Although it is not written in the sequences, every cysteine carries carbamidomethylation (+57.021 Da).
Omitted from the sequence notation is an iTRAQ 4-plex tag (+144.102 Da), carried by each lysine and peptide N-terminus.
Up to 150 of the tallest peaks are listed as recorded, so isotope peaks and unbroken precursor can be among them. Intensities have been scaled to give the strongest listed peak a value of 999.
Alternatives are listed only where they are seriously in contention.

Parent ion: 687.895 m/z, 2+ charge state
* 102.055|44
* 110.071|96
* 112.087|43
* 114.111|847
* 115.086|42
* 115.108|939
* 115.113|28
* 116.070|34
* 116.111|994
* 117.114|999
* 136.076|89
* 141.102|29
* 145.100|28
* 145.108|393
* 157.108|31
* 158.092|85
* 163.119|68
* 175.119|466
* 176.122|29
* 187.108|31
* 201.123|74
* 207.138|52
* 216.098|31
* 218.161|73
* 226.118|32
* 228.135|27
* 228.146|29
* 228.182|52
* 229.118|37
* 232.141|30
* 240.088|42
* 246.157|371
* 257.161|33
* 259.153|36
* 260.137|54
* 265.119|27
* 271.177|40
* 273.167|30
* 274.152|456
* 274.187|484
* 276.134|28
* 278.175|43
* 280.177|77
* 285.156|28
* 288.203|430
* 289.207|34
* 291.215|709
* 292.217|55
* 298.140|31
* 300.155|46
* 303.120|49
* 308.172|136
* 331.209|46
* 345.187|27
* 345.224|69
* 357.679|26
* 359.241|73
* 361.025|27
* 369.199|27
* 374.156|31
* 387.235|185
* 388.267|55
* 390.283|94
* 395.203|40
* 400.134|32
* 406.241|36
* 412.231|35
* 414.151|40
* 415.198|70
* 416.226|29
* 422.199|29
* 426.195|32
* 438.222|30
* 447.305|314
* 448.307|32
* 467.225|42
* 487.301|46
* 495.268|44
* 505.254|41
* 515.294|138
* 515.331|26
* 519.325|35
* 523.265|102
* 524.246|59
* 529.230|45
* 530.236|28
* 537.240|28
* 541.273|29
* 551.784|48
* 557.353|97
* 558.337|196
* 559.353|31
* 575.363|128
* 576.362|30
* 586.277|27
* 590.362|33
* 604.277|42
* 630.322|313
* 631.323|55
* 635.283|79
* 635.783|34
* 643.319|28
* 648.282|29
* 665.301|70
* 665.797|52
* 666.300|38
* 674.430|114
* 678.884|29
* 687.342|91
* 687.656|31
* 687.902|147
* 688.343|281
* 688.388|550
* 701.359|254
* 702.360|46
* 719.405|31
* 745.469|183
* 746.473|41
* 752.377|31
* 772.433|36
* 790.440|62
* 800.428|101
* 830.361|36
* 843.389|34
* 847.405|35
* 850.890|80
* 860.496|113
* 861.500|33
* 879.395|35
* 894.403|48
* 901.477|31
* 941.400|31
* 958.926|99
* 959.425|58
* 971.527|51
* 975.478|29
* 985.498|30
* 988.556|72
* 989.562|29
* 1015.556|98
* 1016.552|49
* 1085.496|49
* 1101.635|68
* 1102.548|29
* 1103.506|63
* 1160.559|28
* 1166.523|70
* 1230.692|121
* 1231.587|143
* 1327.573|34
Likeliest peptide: EIQN(deam)AVQGVK, probability 99%
Modifications: deamidation on N4
Backbone bonds with an ion: 9 of 9
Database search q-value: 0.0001
Protein: Clusterin (Clu, Q06890)
Taxon: Mus musculus
Neutral mass: 1373.775 Da
Order not shown by the fragments: none
Explained peaks: 102.055 imm E, 114.111 reporter, 115.108 reporter, 115.113 reporter, 116.111 reporter, 117.114 reporter, 145.108 tag ion, 228.135 internal VQ, 246.157 a1+, 274.152 b1+, 274.187 y1-NH3+, 285.156 internal VQG, 291.215 y1+, 292.217 y1+ isotope, 359.241 a2+, 387.235 b2+, 390.283 y2+, 447.305 y3+, 448.307 y3+ isotope, 487.301 a3+, 515.294 b3+, 557.353 y4-H2O+, 558.337 y4-NH3+, 575.363 y4+, 576.362 y4+ isotope, 630.322 b4+, 631.323 b4+ isotope, 674.430 y5+, 678.884 p-H2O++, 701.359 b5+, 702.360 b5+ isotope, 745.469 y6+, 746.473 y6+ isotope, 772.433 a6+, 800.428 b6+, 860.496 y7+, 861.500 y7+ isotope, 971.527 y8-NH3+, 985.498 b8+, 988.556 y8+, 989.562 y8+ isotope, 1101.635 y9+

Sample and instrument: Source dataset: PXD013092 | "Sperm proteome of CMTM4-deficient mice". Taxon: Mus musculus. The proteins had been digested by trypsin. The instrument was Q Exactive.